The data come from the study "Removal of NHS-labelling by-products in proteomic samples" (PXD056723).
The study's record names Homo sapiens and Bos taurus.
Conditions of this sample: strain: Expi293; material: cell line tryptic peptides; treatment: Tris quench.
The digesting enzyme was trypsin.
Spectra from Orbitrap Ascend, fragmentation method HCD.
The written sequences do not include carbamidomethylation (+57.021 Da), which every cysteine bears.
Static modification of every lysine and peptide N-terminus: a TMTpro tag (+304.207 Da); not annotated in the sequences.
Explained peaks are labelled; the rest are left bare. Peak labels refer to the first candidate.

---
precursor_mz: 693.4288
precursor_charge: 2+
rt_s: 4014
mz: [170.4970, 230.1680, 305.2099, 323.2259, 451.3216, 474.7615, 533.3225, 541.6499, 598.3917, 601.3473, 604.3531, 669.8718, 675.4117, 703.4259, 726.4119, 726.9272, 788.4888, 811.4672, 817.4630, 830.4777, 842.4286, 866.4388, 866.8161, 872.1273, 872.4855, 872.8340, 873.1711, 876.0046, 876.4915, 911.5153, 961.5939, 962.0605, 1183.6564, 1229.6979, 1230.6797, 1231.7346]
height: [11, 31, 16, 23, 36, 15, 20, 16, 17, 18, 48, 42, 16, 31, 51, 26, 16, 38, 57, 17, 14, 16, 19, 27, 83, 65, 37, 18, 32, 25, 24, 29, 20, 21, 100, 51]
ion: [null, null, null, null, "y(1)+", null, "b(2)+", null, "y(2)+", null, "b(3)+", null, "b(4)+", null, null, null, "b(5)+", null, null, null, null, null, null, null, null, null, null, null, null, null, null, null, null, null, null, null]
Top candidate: EVAALFK, fairly high
Mass error: -10.4 ppm | Bond coverage: 5 of 6 | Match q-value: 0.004 | Residues whose order the peaks leave open: E1-V2